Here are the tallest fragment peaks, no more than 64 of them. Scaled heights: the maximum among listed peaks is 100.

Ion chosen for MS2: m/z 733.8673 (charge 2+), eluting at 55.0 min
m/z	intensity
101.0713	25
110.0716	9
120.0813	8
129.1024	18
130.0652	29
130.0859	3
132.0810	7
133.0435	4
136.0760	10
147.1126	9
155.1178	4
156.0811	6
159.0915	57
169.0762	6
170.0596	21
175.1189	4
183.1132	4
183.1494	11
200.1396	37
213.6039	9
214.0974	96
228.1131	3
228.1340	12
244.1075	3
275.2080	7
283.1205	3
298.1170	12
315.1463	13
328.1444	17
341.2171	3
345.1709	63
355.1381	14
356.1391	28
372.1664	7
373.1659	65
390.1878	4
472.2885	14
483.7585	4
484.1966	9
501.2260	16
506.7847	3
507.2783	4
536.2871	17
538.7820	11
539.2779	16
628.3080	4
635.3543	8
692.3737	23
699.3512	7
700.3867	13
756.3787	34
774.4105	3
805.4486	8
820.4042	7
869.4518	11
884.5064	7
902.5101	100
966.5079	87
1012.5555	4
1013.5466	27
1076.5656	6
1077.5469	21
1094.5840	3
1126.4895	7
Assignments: y1 +K 147.1126 | y2 +K 275.2080 | y5 +GGM(ox) 536.2871 | y6 +Y 699.3512 | y7 +G 756.3787 | y8 +L 869.4518 | y9 +P 966.5079 | y9^2 483.7585 | b2 +WW 373.1659 | b3 +Q 501.2260 | y1-H2O 129.1024 | y1-NH3 130.0859 | y5-CH4SO 472.2885 | y6-CH4SO 635.3543 | y7-CH4SO 692.3737 | y9-CH4SO 902.5101 | y10-NH3 1077.5469 | y10-NH3^2 539.2779 | b3-NH3 484.1966 | a2 345.1709 | imm. Q 101.0713 | imm. Y 136.0760 | imm. W 159.0915
Plausible peptides:
- WWQPLGYGGM(ox)KK (prob. 0.99)
PTMs: oxidation on M10
Chemical formula: C70H99N17O16S
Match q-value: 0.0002
From protein: Reelin (DPMN_131701, A0A9D4FR46)
Order taken from the database: G8-M10

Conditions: This one is from Dreissena polymorpha. Enzymatic digestion was performed using trypsin. The mass spectrometer was Q Exactive HF.